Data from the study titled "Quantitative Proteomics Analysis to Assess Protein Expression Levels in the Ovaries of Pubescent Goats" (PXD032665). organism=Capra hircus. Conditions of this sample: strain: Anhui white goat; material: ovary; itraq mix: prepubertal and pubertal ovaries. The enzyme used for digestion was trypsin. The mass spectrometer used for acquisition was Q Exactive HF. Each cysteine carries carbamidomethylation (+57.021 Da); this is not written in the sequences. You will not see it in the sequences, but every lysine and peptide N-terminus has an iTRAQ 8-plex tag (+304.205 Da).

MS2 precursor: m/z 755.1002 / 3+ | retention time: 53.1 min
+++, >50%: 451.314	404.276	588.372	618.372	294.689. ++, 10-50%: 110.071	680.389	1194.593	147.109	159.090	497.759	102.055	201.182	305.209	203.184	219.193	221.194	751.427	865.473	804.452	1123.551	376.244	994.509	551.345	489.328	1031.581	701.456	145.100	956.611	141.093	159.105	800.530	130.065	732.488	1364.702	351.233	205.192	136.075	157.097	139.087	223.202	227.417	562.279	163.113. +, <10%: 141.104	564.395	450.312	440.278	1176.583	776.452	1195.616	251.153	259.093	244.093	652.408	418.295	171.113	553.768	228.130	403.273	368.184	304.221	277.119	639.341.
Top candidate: VFEANEEALGVVLHK
Confidence: 99%
Theoretical neutral mass: 2262.2833 Da
Mass error: -2.0 ppm
Cleavages seen: 14 of 14
Measured neutral mass: 2262.279 Da
Order taken from the database: none
Peak identities: 451.31 (y1) | 404.28 (b1) | 588.37 (y2) | 294.69 (y2++) | 110.07 (Imm-H) | 680.39 (b3) | 1194.59 (b8) | 102.06 (Imm-E) | 305.21 (intact tag) | 751.43 (b4) | 865.47 (b5) | 1123.55 (b7) | 994.51 (b6) | 551.35 (b2) | 701.46 (y3) | 956.61 (y6) | 800.53 (y4) | 1364.70 (b10) | 351.23 (y3++) | 157.10 (internal-GV) | 1176.58 (b8-H2O) | 259.09 (internal-EE) | 244.09 (internal-NE) | 171.11 (internal-LG) | 277.12 (internal-FE)